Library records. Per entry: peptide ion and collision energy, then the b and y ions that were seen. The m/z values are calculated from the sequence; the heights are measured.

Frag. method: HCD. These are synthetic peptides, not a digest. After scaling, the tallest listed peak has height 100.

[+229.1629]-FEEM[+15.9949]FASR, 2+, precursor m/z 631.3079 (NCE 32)
	peak 175.119 I=100 y1
	peak 506.281 I=50 b2
	peak 635.324 I=100 b3
	peak 782.359 I=50 b4

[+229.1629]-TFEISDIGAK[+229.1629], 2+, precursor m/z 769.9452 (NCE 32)
	peak 331.218 I=33 b1
	peak 376.276 I=50 y1
	peak 447.313 I=19 y2
	peak 478.286 I=19 b2
	peak 504.334 I=50 y3
	peak 607.329 I=61 b3
	peak 617.418 I=78 y4
	peak 720.413 I=22 b4
	peak 732.445 I=17 y5
	peak 807.445 I=11 b5
	peak 819.477 I=53 y6
	peak 922.472 I=100 b6
	peak 932.561 I=33 y7
	peak 1035.556 I=22 b7
	peak 1061.604 I=19 y8
	peak 1092.578 I=17 b8
	peak 1163.615 I=17 b9
	peak 1208.672 I=31 y9

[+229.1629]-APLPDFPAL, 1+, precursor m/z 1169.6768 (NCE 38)
	peak 203.139 I=3 y2
	peak 300.192 I=39 y3
	peak 301.207 I=100 b1
	peak 398.260 I=46 b2
	peak 447.260 I=10 y4
	peak 511.344 I=50 b3
	peak 659.340 I=6 y6
	peak 723.424 I=51 b5
	peak 870.492 I=5 b6
	peak 967.545 I=1 b7

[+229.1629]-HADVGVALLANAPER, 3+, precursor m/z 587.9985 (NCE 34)
	peak 175.119 I=9 y1
	peak 277.150 I=9 b3^2+
	peak 326.684 I=6 b4^2+
	peak 355.195 I=74 b5^2+
	peak 367.229 I=3 b1
	peak 385.711 I=1 y7^2+
	peak 401.214 I=21 y3
	peak 404.729 I=75 b6^2+
	peak 438.266 I=3 b2
	peak 440.248 I=100 b7^2+
	peak 472.251 I=14 y4
	peak 496.790 I=12 b8^2+
	peak 553.293 I=14 b3
	peak 586.294 I=42 y5
	peak 652.362 I=8 b4
	peak 657.331 I=77 y6
	peak 681.391 I=3 b12^2+
	peak 709.383 I=53 b5
	peak 770.416 I=47 y7
	peak 808.451 I=18 b6
	peak 879.489 I=36 b7
	peak 883.500 I=18 y8
	peak 954.537 I=15 y9
	peak 992.573 I=12 b8
	peak 1110.627 I=1 y11

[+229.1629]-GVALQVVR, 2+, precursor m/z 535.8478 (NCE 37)
	peak 175.119 I=77 y1
	peak 274.187 I=7 y2
	peak 287.192 I=13 b1
	peak 373.256 I=5 y3
	peak 386.260 I=17 b2
	peak 457.297 I=46 b3
	peak 501.314 I=5 y4
	peak 570.381 I=56 b4
	peak 614.398 I=8 y5
	peak 685.436 I=19 y6
	peak 698.440 I=100 b5
	peak 784.504 I=8 y7
	peak 797.508 I=49 b6
	peak 896.577 I=19 b7

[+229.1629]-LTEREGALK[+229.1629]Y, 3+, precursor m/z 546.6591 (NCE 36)
	peak 182.081 I=13 y1
	peak 343.254 I=24 b1
	peak 365.226 I=27 b4^2+
	peak 429.748 I=11 b5^2+
	peak 444.302 I=24 b2
	peak 458.258 I=6 b6^2+
	peak 493.777 I=10 b7^2+
	peak 533.316 I=39 y7^2+
	peak 539.339 I=100 y2
	peak 550.319 I=12 b8^2+
	peak 573.345 I=42 b3
	peak 597.838 I=8 y8^2+
	peak 648.361 I=38 y9^2+
	peak 652.423 I=55 y3
	peak 723.460 I=18 y4
	peak 729.446 I=3 b4
	peak 780.482 I=43 y5
	peak 909.524 I=27 y6
	peak 986.547 I=2 b7
	peak 1099.631 I=10 b8

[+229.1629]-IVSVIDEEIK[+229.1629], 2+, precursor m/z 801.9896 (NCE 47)
	peak 343.254 I=100 b1
	peak 376.276 I=40 y1
	peak 442.323 I=44 b2
	peak 489.360 I=13 y2
	peak 529.355 I=47 b3
	peak 618.402 I=4 y3
	peak 628.423 I=11 b4
	peak 741.507 I=3 b5
	peak 747.445 I=5 y4
	peak 856.534 I=8 b6
	peak 862.472 I=3 y5
	peak 975.556 I=1 y6
	peak 985.577 I=2 b7

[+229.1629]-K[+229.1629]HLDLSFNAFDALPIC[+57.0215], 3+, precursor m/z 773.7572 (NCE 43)
	peak 179.048 I=63 y1
	peak 292.133 I=17 y2
	peak 294.218 I=2 b1^2+
	peak 362.747 I=13 b2^2+
	peak 389.185 I=31 y3
	peak 419.289 I=13 b3^2+
	peak 476.803 I=100 b4^2+
	peak 502.269 I=1 y4
	peak 533.345 I=25 b5^2+
	peak 576.861 I=42 b6^2+
	peak 587.428 I=10 b1
	peak 650.395 I=19 b7^2+
	peak 707.416 I=72 b8^2+
	peak 724.487 I=6 b2
	peak 742.935 I=24 b9^2+
	peak 816.469 I=2 b10^2+
	peak 837.571 I=2 b3
	peak 873.983 I=17 b11^2+
	peak 952.598 I=10 b4
	peak 1065.682 I=1 b5
	peak 1152.714 I=2 b6